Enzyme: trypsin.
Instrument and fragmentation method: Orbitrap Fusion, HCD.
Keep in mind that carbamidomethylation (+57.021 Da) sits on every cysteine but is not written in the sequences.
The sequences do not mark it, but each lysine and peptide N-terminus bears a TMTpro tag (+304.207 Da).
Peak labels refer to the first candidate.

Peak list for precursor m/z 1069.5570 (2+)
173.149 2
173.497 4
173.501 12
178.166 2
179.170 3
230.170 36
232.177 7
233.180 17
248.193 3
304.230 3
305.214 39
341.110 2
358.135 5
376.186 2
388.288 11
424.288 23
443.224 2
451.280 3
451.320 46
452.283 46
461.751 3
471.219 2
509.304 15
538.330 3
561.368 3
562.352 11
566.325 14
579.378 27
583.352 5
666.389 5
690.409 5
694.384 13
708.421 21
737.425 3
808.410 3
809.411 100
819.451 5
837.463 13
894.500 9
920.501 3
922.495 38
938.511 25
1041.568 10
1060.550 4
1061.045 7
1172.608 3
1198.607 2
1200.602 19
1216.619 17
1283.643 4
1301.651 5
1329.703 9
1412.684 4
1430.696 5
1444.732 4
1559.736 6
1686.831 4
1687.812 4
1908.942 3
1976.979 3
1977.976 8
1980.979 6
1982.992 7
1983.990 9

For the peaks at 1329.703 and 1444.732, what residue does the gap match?
For a gap of 115.029, the match is aspartate (D), with residue mass 115.027.

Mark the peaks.
ion	m/z
y1	451.320
y2	579.378
y3	708.421
y4	837.463
y5	938.511
y7	1216.619
y8	1329.703
y9	1444.732
y12	1686.831
b1	452.283
b2	509.304
b3	566.325
b4	694.384
b5	809.411
b6	922.495
b8	1200.602
b9	1301.651
b10	1430.696
b11	1559.736
y2-H2O	561.368
y2-NH3	562.352
y3-H2O	690.409
y4-H2O	819.451
y5-H2O	920.501
y7-H2O	1198.607
b9-H2O	1283.643
b10-H2O	1412.684
a1	424.288
a3	538.330
a4	666.389
a6	894.500
a8	1172.608
prec-H2O++	1060.550
prec-NH3++	1061.045
GGQD internal	358.135
DIF internal	376.186
intact tag	305.214

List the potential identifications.
* FGGQDIFMTEEQK	0.99

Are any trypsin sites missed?
It has none.